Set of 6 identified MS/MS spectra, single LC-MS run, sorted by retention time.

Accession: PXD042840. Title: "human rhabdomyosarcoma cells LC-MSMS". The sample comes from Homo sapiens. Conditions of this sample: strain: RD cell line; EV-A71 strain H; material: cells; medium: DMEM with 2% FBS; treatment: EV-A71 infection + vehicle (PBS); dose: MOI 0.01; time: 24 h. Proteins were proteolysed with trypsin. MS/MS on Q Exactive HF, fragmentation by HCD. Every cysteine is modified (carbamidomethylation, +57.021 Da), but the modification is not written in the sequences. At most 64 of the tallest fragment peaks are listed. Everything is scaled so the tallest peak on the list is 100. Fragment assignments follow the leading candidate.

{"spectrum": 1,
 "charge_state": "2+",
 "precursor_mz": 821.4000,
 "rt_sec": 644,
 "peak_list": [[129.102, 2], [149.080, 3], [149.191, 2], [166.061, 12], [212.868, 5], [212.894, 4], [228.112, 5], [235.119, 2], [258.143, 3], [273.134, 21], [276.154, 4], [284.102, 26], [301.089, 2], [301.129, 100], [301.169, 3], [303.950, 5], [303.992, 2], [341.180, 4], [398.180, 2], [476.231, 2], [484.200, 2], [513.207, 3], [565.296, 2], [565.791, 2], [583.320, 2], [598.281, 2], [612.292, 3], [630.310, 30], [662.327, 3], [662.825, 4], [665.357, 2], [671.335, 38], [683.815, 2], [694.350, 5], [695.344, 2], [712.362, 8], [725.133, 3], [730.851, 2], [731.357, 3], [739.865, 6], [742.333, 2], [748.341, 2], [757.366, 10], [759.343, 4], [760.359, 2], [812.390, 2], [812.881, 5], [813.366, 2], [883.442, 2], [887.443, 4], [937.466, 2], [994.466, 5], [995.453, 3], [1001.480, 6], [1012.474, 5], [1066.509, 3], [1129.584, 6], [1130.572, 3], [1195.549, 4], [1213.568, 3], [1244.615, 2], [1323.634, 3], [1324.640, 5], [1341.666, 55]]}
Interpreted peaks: 129.10 = y1-H2O | 235.12 = int. HP | 258.14 = y2-H2O | 273.13 = a2 | 276.15 = y2 | 301.13 = b2 | 341.18 = int. PDK | 398.18 = b3 | 476.23 = y4 | 484.20 = int. PGAEE | 513.21 = b4 | 565.30 = y10++ | 583.32 = int. PDKNK | 612.29 = y6-H2O | 630.31 = y6 | 662.33 = y12-H2O++ | 662.83 = y12-NH3++ | 671.34 = y12++ | 683.82 = b12++ | 712.36 = int. PDKNKE | 730.85 = y13-H2O++ | 731.36 = y13-NH3++ | 739.87 = y13++ | 742.33 = y7-NH3 | 748.34 = b13++ | 759.34 = y7 | 812.39 = prec-H2O++ | 812.88 = prec-NH3++ | 883.44 = b7 | 887.44 = y8 | 994.47 = b8-H2O | 995.45 = b8-NH3 | 1001.48 = y9 | 1012.47 = b8 | 1129.58 = y10 | 1244.62 = y11 | 1323.63 = y12-H2O | 1324.64 = y12-NH3 | 1341.67 = y12
ID: YHPDKNKEPGAEEK, 99%
Theoretical neutral mass: 1640.7794 Da | Backbone bonds with an ion: 11 of 13

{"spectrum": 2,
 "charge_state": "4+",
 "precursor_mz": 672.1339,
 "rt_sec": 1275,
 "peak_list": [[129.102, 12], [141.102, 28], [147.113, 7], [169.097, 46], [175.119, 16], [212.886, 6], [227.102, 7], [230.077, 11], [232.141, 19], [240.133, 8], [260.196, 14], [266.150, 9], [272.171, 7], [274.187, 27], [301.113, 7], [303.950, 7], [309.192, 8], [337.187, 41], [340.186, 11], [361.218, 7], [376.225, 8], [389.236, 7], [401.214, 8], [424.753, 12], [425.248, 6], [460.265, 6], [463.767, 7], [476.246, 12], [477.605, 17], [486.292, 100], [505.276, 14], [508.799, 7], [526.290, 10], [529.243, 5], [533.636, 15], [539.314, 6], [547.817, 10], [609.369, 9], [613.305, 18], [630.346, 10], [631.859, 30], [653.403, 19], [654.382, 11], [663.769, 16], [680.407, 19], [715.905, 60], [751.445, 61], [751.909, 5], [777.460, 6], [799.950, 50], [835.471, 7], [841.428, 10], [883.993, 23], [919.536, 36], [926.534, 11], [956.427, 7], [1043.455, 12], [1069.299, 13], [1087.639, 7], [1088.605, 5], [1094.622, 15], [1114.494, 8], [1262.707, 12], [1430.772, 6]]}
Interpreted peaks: 129.10 = y1-H2O | 141.10 = int. AP-CO | 147.11 = y1 | 169.10 = int. AP | 240.13 = int. AAP | 266.15 = int. PAP | 337.19 = int. APAP | 376.23 = b9++ | 424.75 = b10++ | 460.27 = b11++ | 463.77 = y8++ | 477.61 = y14+++ | 505.28 = int. PAPAPA | 508.80 = b12++ | 533.64 = y16+++ | 547.82 = y10++ | 609.37 = b7 | 630.35 = y5 | 631.86 = y12++ | 680.41 = b8 | 715.91 = y14++ | 751.45 = b9 | 799.95 = y16++ | 835.47 = y17++ | 883.99 = y18++ | 919.54 = b11 | 926.53 = y8 | 1087.64 = b13 | 1094.62 = y10 | 1262.71 = y12
ID: KPVAAAAAAPAPAPAPAPAPAPAKPKEEK, 90%
Theoretical neutral mass: 2684.5014 Da | Backbone bonds with an ion: 13 of 28

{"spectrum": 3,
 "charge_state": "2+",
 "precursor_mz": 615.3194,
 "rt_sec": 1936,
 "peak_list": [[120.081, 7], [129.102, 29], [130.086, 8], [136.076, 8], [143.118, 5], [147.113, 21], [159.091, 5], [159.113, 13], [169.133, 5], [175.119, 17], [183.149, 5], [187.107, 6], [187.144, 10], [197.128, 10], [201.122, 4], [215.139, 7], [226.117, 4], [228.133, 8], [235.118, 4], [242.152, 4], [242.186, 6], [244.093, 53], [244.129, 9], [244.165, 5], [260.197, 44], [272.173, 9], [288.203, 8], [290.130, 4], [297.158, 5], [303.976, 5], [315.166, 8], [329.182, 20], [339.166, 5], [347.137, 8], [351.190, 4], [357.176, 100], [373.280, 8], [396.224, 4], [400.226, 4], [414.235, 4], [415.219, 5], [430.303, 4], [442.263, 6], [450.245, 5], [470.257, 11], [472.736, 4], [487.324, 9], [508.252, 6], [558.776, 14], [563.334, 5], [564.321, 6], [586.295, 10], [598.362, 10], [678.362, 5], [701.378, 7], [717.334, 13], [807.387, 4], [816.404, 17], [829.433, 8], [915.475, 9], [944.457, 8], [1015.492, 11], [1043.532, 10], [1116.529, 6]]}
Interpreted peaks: 120.08 = imm(F) | 175.12 = y1 | 187.14 = a2 | 197.13 = b2-H2O | 215.14 = b2 | 244.09 = int. ADG | 288.20 = y2 | 351.19 = y5++ | 415.22 = y7++ | 472.74 = y8++ | 508.25 = y9++ | 558.78 = y10++ | 701.38 = y5 | 829.43 = y7 | 944.46 = y8 | 1015.49 = y9
ID: ITADGAHFELR, 99%
Theoretical neutral mass: 1228.6200 Da | Backbone bonds with an ion: 7 of 10

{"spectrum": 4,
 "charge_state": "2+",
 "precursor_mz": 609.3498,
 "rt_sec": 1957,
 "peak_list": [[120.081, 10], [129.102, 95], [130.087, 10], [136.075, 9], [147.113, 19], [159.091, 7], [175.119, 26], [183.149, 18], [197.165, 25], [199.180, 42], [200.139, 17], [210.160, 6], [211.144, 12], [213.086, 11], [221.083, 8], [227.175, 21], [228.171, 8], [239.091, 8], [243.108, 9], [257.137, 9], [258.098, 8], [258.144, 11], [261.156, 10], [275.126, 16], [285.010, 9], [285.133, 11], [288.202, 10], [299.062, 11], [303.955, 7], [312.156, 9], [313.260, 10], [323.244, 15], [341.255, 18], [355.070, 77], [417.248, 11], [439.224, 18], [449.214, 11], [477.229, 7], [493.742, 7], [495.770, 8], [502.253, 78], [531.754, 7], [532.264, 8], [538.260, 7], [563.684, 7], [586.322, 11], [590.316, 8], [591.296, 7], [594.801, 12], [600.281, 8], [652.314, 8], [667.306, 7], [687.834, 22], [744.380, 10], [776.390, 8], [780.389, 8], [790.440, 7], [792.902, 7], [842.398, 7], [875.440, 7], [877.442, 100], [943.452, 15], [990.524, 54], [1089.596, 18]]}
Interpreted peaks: 136.08 = imm(Y) | 175.12 = y1 | 210.16 = b2-H2O | 211.14 = b2-NH3 | 228.17 = b2 | 313.26 = a3 | 323.24 = b3-H2O | 341.26 = b3 | 439.22 = y7++ | 495.77 = y8++ | 538.26 = y4 | 667.31 = y5 | 780.39 = y6 | 877.44 = y7 | 990.52 = y8 | 1089.60 = y9
ID: KVLPLEEAYR, 99%
Theoretical neutral mass: 1216.6816 Da | Backbone bonds with an ion: 7 of 9

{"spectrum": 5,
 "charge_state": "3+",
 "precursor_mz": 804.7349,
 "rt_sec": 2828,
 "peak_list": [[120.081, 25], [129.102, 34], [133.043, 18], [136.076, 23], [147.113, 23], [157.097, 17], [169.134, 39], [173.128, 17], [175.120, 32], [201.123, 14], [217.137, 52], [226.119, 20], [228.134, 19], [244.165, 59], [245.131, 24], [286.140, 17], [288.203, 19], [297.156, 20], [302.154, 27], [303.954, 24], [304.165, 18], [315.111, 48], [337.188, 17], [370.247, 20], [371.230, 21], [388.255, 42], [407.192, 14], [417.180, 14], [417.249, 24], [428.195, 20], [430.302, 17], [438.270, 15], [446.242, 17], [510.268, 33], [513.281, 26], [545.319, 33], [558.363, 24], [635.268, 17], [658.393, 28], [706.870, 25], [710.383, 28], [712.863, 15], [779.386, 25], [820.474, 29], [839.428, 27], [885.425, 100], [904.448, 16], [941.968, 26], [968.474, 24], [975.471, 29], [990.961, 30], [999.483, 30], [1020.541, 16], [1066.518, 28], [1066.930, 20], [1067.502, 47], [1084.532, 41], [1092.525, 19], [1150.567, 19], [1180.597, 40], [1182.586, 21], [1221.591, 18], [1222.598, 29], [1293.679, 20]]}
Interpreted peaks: 136.08 = imm(Y) | 175.12 = y1 | 217.14 = a2 | 245.13 = b2 | 286.14 = int. GLD | 302.15 = b3 | 417.18 = int. MGLD | 779.39 = y14++ | 885.43 = y16++ | 941.97 = y17++ | 990.96 = y18-NH3++ | 999.48 = y18++ | 1084.53 = y20++ | 1092.53 = y9
ID: IMGLDLPDGGHLTHGYMSDVKR, 90%
Theoretical neutral mass: 2411.1726 Da | Backbone bonds with an ion: 8 of 21

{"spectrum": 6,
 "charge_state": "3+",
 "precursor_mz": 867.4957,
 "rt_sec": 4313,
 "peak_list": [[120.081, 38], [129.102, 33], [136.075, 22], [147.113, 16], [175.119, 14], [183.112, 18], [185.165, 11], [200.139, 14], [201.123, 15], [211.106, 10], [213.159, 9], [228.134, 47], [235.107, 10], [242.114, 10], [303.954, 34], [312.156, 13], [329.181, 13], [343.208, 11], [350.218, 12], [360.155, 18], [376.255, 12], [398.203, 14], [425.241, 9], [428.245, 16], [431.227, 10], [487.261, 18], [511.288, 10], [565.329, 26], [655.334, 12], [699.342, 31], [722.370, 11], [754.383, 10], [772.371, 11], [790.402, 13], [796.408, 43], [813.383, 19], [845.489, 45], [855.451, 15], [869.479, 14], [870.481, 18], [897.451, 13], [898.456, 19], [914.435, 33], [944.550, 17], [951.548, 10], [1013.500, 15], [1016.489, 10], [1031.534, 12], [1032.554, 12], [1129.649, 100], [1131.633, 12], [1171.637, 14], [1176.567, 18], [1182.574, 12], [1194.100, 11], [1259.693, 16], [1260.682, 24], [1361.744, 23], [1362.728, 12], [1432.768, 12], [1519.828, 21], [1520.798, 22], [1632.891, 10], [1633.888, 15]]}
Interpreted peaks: 129.10 = y1-H2O | 147.11 = y1 | 200.14 = a2 | 211.11 = b2-NH3 | 228.13 = b2 | 312.16 = b3-NH3 | 329.18 = b3 | 350.22 = y6-H2O++ | 376.26 = y3 | 398.20 = b4-H2O | 511.29 = b5-H2O | 565.33 = y10++ | 655.33 = int. PTDVLE | 951.55 = b9-NH3 | 1129.65 = y10 | 1260.68 = y11 | 1361.74 = y12 | 1432.77 = y13 | 1632.89 = y15 | 1633.89 = y15 isotope
ID: LNTSIQVVLLSATMPTDVLEVTKK, 90%
Theoretical neutral mass: 2599.4506 Da | Backbone bonds with an ion: 9 of 23
Likely co-fragmented peptide: FFKPAMPFDLMVYVTNPDGSPAR [z=3] - 175.12 = y1 | 343.21 = y3 | 487.26 = y5 | 699.34 = y7 | 722.37 = b6 | 813.38 = y8 | 914.44 = y9 | 1013.50 = y10 | 1176.57 = y11